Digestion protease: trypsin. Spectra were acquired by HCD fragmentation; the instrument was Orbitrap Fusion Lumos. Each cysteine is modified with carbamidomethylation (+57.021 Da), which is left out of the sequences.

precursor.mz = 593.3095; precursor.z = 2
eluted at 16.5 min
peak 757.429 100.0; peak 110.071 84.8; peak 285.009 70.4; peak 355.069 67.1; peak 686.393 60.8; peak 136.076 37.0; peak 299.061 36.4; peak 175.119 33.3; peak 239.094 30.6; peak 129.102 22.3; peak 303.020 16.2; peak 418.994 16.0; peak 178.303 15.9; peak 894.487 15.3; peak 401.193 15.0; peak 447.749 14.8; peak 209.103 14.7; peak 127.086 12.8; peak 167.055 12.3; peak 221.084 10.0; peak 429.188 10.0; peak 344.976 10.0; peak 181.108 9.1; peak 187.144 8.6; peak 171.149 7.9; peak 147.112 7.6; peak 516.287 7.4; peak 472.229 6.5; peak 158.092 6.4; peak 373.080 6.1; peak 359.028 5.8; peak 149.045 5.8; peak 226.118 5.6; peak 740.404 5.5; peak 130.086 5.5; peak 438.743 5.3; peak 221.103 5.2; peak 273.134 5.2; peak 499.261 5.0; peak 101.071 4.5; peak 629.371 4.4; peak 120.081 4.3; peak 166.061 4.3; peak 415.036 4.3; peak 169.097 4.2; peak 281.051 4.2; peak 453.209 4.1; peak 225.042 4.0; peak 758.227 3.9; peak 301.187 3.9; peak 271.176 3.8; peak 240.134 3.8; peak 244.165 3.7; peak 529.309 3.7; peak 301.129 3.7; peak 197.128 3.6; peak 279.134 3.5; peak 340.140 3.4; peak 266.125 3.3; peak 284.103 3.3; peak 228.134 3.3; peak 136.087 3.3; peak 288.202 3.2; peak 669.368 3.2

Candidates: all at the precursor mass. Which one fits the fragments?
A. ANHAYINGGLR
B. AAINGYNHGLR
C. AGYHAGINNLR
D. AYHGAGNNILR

Selected: C, AGYHAGINNLR. Matched fragment ions of the b and y series: 4 for A, 2 for B, 9 for C and 6 for D.

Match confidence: very high, 99%
Fragment annotation:
- y1 +R, 175.119
- y2 +L, 288.202
- y4 +NN, 516.287
- y5 +I, 629.371
- y6 +G, 686.393
- y7 +A, 757.429
- y8 +H, 894.487
- y8++, 447.749
- b4, 429.188
- y1-NH3, 158.092
- y2-NH3, 271.176
- y4-NH3, 499.261
- y6-NH3, 669.368
- y7-NH3, 740.404
- a2, 101.071
- a4, 401.193
- int(HA-CO), 181.108
- int(HA), 209.103
- int(IN), 228.134
- int(HAG), 266.125
- int(YH-CO), 273.134
- int(YH), 301.129
- imm. H, 110.071
- imm. Y, 136.076